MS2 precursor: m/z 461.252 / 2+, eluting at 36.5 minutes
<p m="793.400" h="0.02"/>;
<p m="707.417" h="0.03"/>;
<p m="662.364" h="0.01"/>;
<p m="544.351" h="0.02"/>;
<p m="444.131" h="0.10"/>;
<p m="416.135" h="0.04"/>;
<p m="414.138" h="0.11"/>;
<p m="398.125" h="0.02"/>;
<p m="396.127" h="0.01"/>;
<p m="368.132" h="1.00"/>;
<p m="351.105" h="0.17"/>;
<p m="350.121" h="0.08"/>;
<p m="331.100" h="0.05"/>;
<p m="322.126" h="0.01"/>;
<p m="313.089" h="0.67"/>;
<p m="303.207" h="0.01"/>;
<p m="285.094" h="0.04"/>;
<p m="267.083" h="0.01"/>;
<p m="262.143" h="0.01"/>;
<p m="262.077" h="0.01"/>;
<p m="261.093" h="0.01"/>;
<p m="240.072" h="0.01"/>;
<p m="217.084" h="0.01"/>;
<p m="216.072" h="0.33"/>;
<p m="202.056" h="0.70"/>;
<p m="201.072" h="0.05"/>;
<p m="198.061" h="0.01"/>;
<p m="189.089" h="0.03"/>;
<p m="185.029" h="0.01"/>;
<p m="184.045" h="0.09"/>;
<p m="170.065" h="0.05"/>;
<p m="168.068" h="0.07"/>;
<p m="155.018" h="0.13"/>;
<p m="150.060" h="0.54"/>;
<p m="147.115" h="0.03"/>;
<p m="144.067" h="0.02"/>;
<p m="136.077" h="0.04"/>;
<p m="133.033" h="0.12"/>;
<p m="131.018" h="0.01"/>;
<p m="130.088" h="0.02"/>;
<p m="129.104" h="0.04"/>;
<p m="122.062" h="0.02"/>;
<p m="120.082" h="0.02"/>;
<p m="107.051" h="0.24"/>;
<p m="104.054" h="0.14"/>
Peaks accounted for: Imm-M = 104.05, y1-H2O = 129.10, y1-NH3 = 130.09, y1 = 147.12, y5 = 662.36, y6 = 793.40
Peptide call: KMSEWLK (prob. 0.90)
PTMs: none | Monoisotopic mass: 920.4790 Da | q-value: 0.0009 | Source protein: Xylose isomerase (xylA, A0AB35FZT3) | Organism: Leuconostoc gelidum | Order not shown by the fragments: S3-L6

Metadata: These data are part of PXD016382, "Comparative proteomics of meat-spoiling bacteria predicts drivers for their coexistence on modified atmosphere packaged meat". Sample details: material: bacterial cells; medium: meat simulation medium; time: exponential growth phase. The proteins were cleaved with trypsin. Instrument and fragmentation method: Q Exactive HF-X, HCD.